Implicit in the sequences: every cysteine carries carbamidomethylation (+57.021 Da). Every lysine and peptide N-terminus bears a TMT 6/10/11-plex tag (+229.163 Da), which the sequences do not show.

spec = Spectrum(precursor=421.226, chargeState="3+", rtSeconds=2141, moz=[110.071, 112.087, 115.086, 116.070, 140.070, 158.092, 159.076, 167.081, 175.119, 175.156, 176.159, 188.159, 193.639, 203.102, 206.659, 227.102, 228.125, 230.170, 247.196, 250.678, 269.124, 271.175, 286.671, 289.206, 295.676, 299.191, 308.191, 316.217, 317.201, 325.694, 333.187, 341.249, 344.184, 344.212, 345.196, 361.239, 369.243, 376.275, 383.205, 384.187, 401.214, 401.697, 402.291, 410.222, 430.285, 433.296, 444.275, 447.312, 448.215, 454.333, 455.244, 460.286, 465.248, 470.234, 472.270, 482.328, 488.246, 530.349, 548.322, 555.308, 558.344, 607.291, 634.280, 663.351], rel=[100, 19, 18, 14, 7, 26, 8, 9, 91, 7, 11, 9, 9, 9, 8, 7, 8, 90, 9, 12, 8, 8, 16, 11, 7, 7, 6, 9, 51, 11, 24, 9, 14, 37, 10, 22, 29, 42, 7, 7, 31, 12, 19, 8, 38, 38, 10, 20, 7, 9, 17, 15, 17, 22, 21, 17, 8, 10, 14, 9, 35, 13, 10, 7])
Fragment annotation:
ion	m/z
y1 +R	175.119
y4 +ATI	460.286
b1(2+) +R	193.639
b3(2+) +AD	286.671
b4(2+) +D	344.184
b5(2+) +N[Deamidated]	401.697
y1-NH3	158.092
y2-NH3	271.175
b3-NH3	555.308
imm(R-NH3)	112.087
intact tag	230.170
Potential peptides:
* RADDN[Deamidated]ATIR (70%)
* RLEGEDSAR (5%)
* something unlisted (25%)
Neutral mass: 1260.656 Da

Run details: The sample was prepared from Homo sapiens. Experimental condition: strain: KKU-213; material: biliary tract cancer cells; extract: whole proteome. Digestion of the proteins employed trypsin. Instrument for these spectra: Q Exactive.